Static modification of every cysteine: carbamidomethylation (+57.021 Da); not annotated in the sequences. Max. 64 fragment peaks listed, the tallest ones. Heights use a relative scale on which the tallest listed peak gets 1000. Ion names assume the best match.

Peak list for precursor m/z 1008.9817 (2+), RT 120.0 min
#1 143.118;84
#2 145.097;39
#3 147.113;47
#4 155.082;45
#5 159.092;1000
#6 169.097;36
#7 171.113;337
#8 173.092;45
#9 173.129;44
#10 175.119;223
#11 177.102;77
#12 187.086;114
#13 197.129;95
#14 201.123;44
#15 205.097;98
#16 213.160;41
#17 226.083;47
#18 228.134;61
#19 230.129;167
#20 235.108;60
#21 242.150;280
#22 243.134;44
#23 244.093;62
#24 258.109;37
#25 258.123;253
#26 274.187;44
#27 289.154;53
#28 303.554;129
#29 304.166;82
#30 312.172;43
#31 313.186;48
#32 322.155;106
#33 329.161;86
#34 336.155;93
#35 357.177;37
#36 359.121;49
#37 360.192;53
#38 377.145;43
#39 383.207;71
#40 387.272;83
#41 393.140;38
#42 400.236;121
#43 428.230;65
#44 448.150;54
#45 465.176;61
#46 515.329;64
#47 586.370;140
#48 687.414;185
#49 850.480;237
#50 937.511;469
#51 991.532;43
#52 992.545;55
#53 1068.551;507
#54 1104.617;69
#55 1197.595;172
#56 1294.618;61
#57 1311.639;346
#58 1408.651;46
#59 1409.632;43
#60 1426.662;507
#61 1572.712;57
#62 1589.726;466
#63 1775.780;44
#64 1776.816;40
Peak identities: a2 at 143.118, int. TA-CO at 145.097, int. TA-H2O at 155.082, imm(W) at 159.092, b2 at 171.113, int. TA at 173.092, y1 at 175.119, int. LV at 213.160, int. NE-H2O at 226.083, int. AW-CO at 230.129, b3 at 242.150, int. NE at 244.093, int. AW at 258.123, y2 at 274.187, int. AQL at 313.186, int. AAW at 329.161, int. YTA at 336.155, int. DNE at 359.121, y3 at 387.272, int. YDN at 393.140, a4 at 400.236, b4 at 428.230, int. WYD at 465.176, y4 at 515.329, y5 at 586.370, y6 at 687.414, y7 at 850.480, y8 at 937.511, y9 at 1068.551, y10 at 1197.595, y11-NH3 at 1294.618, y11 at 1311.639, y12-H2O at 1408.651, y12-NH3 at 1409.632, y12 at 1426.662, y13-NH3 at 1572.712, y13 at 1589.726
Call: VAAWYDNEMSYTAQLVR (firm, 99%)
Chemical formula: C90H133N23O28S | Error: +3.8 ppm | Share of listed intensity explained: 80% | Neutral mass: 2015.949 Da

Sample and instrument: The biological source of the sample is Staphylococcus aureus. The sample: strain: SA191REV (sequence type 239); material: cells; medium: LB. The peptides result from digestion with trypsin. For these measurements the instrument was Q Exactive HF.